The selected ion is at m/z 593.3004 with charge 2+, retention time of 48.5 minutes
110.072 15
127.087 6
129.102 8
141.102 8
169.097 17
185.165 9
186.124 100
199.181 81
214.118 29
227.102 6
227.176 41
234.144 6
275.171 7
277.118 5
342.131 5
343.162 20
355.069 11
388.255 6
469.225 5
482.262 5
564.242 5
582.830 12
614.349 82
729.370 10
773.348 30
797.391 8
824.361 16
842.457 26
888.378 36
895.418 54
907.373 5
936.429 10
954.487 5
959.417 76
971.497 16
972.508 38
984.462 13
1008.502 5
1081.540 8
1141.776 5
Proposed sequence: LLADGSM[+15.9949]TFSK [very likely, 90%]
Modifications: oxidation on M7 | Calculated monoisotopic mass: 1184.5747 Da | Mass error: +9.7 ppm | Explained intensity: 40% | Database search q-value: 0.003 | Residues the ladder does not order: G5-M7, T8-F9, S10-K11
Annotation: 234.144 is y_2, 482.262 is y_4, 773.348 is y_7, 888.378 is y_8, 959.417 is y_9, 227.176 is b_2, 129.102 is y_1-18, 895.418 is y_9-64, 1008.502 is y_10-64, 199.181 is a_2

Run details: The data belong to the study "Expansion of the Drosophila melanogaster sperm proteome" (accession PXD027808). The specimen is from Drosophila melanogaster. The sample: strain: w1118; material: sperm from seminal vesicles; time: 7 days old; medium: cornmeal medium. The proteins had been digested by trypsin. Acquisition instrument: Q Exactive.